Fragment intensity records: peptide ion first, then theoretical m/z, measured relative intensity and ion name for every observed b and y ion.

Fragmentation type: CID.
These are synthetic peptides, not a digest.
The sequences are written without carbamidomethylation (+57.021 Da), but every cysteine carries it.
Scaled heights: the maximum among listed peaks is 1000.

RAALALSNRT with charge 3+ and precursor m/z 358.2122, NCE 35
mz 120.0655, intensity 30, annotation y1
mz 206.6370, intensity 6, annotation b4++
mz 228.1455, intensity 10, annotation b2
mz 239.1244, intensity 148, annotation y4++
mz 242.1555, intensity 89, annotation b5++
mz 276.1666, intensity 21, annotation y2
mz 295.6665, intensity 280, annotation y5++
mz 298.6976, intensity 386, annotation b6++
mz 331.1850, intensity 29, annotation y6++
mz 342.2136, intensity 206, annotation b7++
mz 387.7271, intensity 3, annotation y7++
mz 390.2096, intensity 171, annotation y3
mz 399.2350, intensity 7, annotation b8++
mz 412.2667, intensity 94, annotation b4
mz 423.2456, intensity 7, annotation y8++
mz 477.2416, intensity 1000, annotation y4
mz 477.2856, intensity 1000, annotation b9++
mz 483.3038, intensity 558, annotation b5
mz 590.3256, intensity 53, annotation y5
mz 596.3879, intensity 97, annotation b6
mz 661.3628, intensity 7, annotation y6

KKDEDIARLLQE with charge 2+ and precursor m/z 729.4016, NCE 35
mz 257.1972, intensity 23, annotation b2
mz 276.1190, intensity 32, annotation y2
mz 365.1925, intensity 11, annotation b6++
mz 365.2163, intensity 11, annotation y6++
mz 372.2242, intensity 62, annotation b3
mz 389.2031, intensity 23, annotation y3
mz 421.7584, intensity 11, annotation y7++
mz 479.2718, intensity 16, annotation y8++
mz 501.2667, intensity 37, annotation b4
mz 502.2871, intensity 40, annotation y4
mz 535.3036, intensity 31, annotation b9++
mz 591.8457, intensity 149, annotation b10++
mz 601.3066, intensity 37, annotation y10++
mz 616.2937, intensity 186, annotation b5
mz 655.8750, intensity 1000, annotation b11++
mz 658.3882, intensity 144, annotation y5
mz 665.3541, intensity 496, annotation y11++
mz 800.4149, intensity 62, annotation b7
mz 842.5094, intensity 276, annotation y7
mz 956.5160, intensity 67, annotation b8
mz 957.5364, intensity 141, annotation y8
mz 1069.6000, intensity 69, annotation b9
mz 1086.5790, intensity 166, annotation y9
mz 1182.6841, intensity 172, annotation b10
mz 1201.6060, intensity 230, annotation y10
mz 1310.7427, intensity 32, annotation b11
mz 1329.7009, intensity 52, annotation y11

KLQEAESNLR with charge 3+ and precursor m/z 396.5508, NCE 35
mz 144.6051, intensity 12, annotation y2++
mz 175.1190, intensity 431, annotation y1
mz 201.6266, intensity 92, annotation y3++
mz 242.1863, intensity 182, annotation b2
mz 245.1426, intensity 292, annotation y4++
mz 250.1474, intensity 135, annotation b4++
mz 285.6659, intensity 558, annotation b5++
mz 288.2030, intensity 349, annotation y2
mz 309.6639, intensity 186, annotation y5++
mz 345.1825, intensity 164, annotation y6++
mz 350.1872, intensity 883, annotation b6++
mz 370.2449, intensity 565, annotation b3
mz 402.2459, intensity 205, annotation y3
mz 409.7038, intensity 367, annotation y7++
mz 450.7247, intensity 334, annotation b8++
mz 473.7331, intensity 358, annotation y8++
mz 489.2780, intensity 1000, annotation y4
mz 499.2875, intensity 746, annotation b4
mz 507.2667, intensity 203, annotation b9++
mz 530.2751, intensity 475, annotation y9++
mz 570.3246, intensity 357, annotation b5
mz 618.3206, intensity 358, annotation y5
mz 699.3672, intensity 140, annotation b6

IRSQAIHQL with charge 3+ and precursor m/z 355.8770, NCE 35
mz 132.1019, intensity 56, annotation y1
mz 135.5999, intensity 9, annotation b2++
mz 179.1159, intensity 27, annotation b3++
mz 199.1133, intensity 13, annotation y3++
mz 243.1452, intensity 426, annotation b4++
mz 255.6554, intensity 352, annotation y4++
mz 260.1605, intensity 67, annotation y2
mz 270.1924, intensity 994, annotation b2
mz 278.6637, intensity 560, annotation b5++
mz 291.1739, intensity 234, annotation y5++
mz 335.2057, intensity 573, annotation b6++
mz 355.2032, intensity 1, annotation y6++
mz 357.2245, intensity 4, annotation b3
mz 397.2194, intensity 456, annotation y3
mz 398.7192, intensity 629, annotation y7++
mz 403.7352, intensity 156, annotation b7++
mz 467.7645, intensity 929, annotation b8++
mz 476.7698, intensity 654, annotation y8++
mz 485.2831, intensity 280, annotation b4
mz 510.3035, intensity 1000, annotation y4
mz 556.3202, intensity 213, annotation b5
mz 581.3406, intensity 566, annotation y5
mz 669.4042, intensity 16, annotation b6
mz 796.4312, intensity 1, annotation y7
mz 806.4631, intensity 2, annotation b7

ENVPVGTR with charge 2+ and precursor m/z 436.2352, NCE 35
mz 175.1190, intensity 23, annotation y1
mz 244.0928, intensity 50, annotation b2
mz 265.1583, intensity 383, annotation y5++
mz 276.1666, intensity 18, annotation y2
mz 314.6925, intensity 44, annotation y6++
mz 333.1881, intensity 223, annotation y3
mz 343.1612, intensity 157, annotation b3
mz 371.7140, intensity 4, annotation y7++
mz 432.2565, intensity 20, annotation y4
mz 529.3093, intensity 1000, annotation y5
mz 539.2824, intensity 5, annotation b5
mz 596.3038, intensity 2, annotation b6
mz 628.3777, intensity 40, annotation y6
mz 697.3515, intensity 3, annotation b7
mz 742.4206, intensity 3, annotation y7

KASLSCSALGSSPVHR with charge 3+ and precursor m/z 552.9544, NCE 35
mz 156.5926, intensity 1, annotation y2++
mz 175.1190, intensity 43, annotation y1
mz 200.1394, intensity 26, annotation b2
mz 206.1268, intensity 7, annotation y3++
mz 244.1474, intensity 35, annotation b5++
mz 254.6532, intensity 195, annotation y4++
mz 287.1714, intensity 31, annotation b3
mz 298.1692, intensity 126, annotation y5++
mz 312.1779, intensity 100, annotation y2
mz 324.1627, intensity 26, annotation b6++
mz 341.6852, intensity 107, annotation y6++
mz 367.6787, intensity 34, annotation b7++
mz 370.1959, intensity 215, annotation y7++
mz 400.2554, intensity 85, annotation b4
mz 403.1973, intensity 69, annotation b8++
mz 411.2463, intensity 88, annotation y3
mz 426.7379, intensity 189, annotation y8++
mz 459.7393, intensity 99, annotation b9++
mz 462.2565, intensity 53, annotation y9++
mz 487.2875, intensity 89, annotation b5
mz 488.2500, intensity 118, annotation b10++
mz 508.2990, intensity 951, annotation y4
mz 531.7661, intensity 208, annotation b11++
mz 575.2820, intensity 25, annotation b12++
mz 585.7878, intensity 34, annotation y11++
mz 595.3311, intensity 315, annotation y5
mz 623.8085, intensity 5, annotation b13++
mz 629.3038, intensity 126, annotation y12++
mz 647.3181, intensity 66, annotation b6
mz 673.3427, intensity 32, annotation b14++
mz 682.3631, intensity 335, annotation y6
mz 685.8459, intensity 60, annotation y13++
mz 729.3619, intensity 584, annotation y14++
mz 734.3502, intensity 116, annotation b7
mz 739.3846, intensity 1000, annotation y7
mz 741.8721, intensity 130, annotation b15++
mz 764.8805, intensity 646, annotation y15++
mz 805.3873, intensity 562, annotation b8
mz 852.4686, intensity 166, annotation y8
mz 918.4713, intensity 189, annotation b9
mz 923.5057, intensity 17, annotation y9
mz 975.4928, intensity 109, annotation b10
mz 1010.5378, intensity 13, annotation y10
mz 1062.5248, intensity 40, annotation b11
mz 1149.5569, intensity 40, annotation b12
mz 1257.6005, intensity 2, annotation y12
mz 1345.6780, intensity 2, annotation b14

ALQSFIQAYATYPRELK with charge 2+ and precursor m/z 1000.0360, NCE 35
mz 313.1870, intensity 14, annotation b3
mz 389.2395, intensity 31, annotation y3
mz 400.2191, intensity 38, annotation b4
mz 545.3406, intensity 45, annotation y4
mz 547.2875, intensity 95, annotation b5
mz 642.3933, intensity 1000, annotation y5
mz 660.3715, intensity 97, annotation b6
mz 670.3539, intensity 33, annotation y11++
mz 726.8959, intensity 69, annotation y12++
mz 788.4301, intensity 76, annotation b7
mz 800.4301, intensity 103, annotation y13++
mz 805.4567, intensity 577, annotation y6
mz 843.9461, intensity 166, annotation y14++
mz 859.4672, intensity 147, annotation b8
mz 870.4412, intensity 13, annotation b15++
mz 906.5043, intensity 531, annotation y7
mz 907.9754, intensity 238, annotation y15++
mz 926.9832, intensity 34, annotation b16++
mz 964.5175, intensity 117, annotation y16++
mz 977.5414, intensity 649, annotation y8
mz 1022.5306, intensity 111, annotation b9
mz 1093.5676, intensity 117, annotation b10
mz 1140.6047, intensity 706, annotation y9
mz 1194.6154, intensity 158, annotation b11
mz 1211.6418, intensity 665, annotation y10
mz 1339.7004, intensity 856, annotation y11
mz 1357.6787, intensity 54, annotation b12
mz 1452.7845, intensity 440, annotation y12
mz 1454.7314, intensity 16, annotation b13
mz 1599.8529, intensity 99, annotation y13
mz 1610.8325, intensity 17, annotation b14
mz 1686.8850, intensity 89, annotation y14
mz 1739.8751, intensity 114, annotation b15
mz 1814.9436, intensity 4, annotation y15
mz 1852.9592, intensity 43, annotation b16